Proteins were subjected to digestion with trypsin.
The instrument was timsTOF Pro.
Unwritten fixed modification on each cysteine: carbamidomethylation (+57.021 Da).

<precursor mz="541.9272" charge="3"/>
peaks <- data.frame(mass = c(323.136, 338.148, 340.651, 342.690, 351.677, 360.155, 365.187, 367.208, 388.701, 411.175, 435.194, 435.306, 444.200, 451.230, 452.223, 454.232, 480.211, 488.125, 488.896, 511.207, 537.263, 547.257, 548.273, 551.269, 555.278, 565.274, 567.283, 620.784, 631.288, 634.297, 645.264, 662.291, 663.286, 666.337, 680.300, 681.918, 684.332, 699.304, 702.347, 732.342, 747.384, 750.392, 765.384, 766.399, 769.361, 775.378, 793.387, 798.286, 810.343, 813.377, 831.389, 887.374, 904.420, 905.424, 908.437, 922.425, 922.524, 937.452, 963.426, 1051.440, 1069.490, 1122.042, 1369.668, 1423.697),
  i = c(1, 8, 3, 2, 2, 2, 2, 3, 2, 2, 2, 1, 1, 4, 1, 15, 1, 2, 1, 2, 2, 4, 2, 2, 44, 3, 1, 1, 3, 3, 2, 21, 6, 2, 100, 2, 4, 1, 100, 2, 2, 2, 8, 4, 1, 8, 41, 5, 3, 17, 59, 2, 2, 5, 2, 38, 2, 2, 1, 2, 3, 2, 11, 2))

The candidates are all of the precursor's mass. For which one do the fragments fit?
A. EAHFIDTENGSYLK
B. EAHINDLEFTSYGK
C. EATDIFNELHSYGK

EAHINDLEFTSYGK, labeled B. b and y ions matched in the spectrum: 2 for A, 14 for B and 2 for C.

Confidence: 99%
Peak labels: {"b3": 338.148, "b6++": 340.651, "y6++": 351.677, "b4": 451.230, "y4": 454.232, "y5-H2O": 537.263, "b5-H2O": 547.257, "y5": 555.278, "b5": 565.274, "b11-NH3++": 620.784, "b6-H2O": 662.291, "b6": 680.300, "y6-H2O": 684.332, "y6": 702.347, "b7-H2O": 775.378, "b7": 793.387, "y7-H2O": 813.377, "y7": 831.389, "b8-H2O": 904.420, "b8": 922.425, "b9": 1069.490, "y12": 1423.697}